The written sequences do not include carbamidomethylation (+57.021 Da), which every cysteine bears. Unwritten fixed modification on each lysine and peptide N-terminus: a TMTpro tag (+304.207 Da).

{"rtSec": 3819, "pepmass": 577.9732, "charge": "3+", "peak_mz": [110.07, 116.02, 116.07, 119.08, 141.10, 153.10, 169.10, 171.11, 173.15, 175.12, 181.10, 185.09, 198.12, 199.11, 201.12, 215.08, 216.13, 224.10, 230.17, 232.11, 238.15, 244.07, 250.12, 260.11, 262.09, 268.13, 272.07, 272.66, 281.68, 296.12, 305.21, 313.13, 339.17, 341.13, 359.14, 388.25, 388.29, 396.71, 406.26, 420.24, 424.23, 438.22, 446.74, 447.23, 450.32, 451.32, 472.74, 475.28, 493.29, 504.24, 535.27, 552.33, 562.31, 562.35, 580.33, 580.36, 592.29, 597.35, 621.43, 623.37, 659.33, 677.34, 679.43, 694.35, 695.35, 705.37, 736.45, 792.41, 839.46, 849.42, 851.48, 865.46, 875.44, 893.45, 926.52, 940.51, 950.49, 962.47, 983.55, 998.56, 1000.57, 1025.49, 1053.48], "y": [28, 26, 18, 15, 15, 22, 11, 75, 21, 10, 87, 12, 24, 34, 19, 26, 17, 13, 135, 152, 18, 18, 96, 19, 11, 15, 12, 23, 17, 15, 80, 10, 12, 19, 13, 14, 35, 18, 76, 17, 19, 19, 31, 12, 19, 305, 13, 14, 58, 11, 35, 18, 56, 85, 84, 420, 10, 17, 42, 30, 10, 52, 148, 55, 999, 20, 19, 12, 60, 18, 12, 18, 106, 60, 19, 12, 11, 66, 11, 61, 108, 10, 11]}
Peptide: TSSDPTCVEK
Certainty: near certain
Other contenders: nothing close
Theoretical neutral mass: 1730.9006 Da; Precursor error: -1.6 ppm; Matched intensity: 70%; Cleavages seen: 9 of 9; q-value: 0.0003; Protein's organism: Homo sapiens
Ions assigned: b4 (695.35); y2 (580.36); y1 (451.32); CV-CO internal (232.11); y3 (679.43); b6-H2O (875.44); PT-H2O internal (181.10); y2-H2O (562.35); b3 (580.33); intact tag (305.21); b1 (406.26); PT-CO internal (171.11); y4 (839.46); b6 (893.45); b2 (493.29); b3-H2O (562.31); b4-H2O (677.34); PT internal (199.11); CV internal (260.11); PTC-H2O internal (341.13); a6 (865.46); TC-H2O internal (244.07); a3 (552.33); y2-H2O 2+ (281.68); b2-H2O (475.28); PTC internal (359.14); b5 (792.41); y5 (940.51); b7 (1053.48); TC internal (262.09); a7 (1025.49)

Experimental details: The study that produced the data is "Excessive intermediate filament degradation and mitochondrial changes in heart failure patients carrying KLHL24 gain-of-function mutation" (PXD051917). The sample derives from Homo sapiens. Digestion protease: trypsin. MS instrument: Orbitrap Exploris 480 | fragmentation: HCD.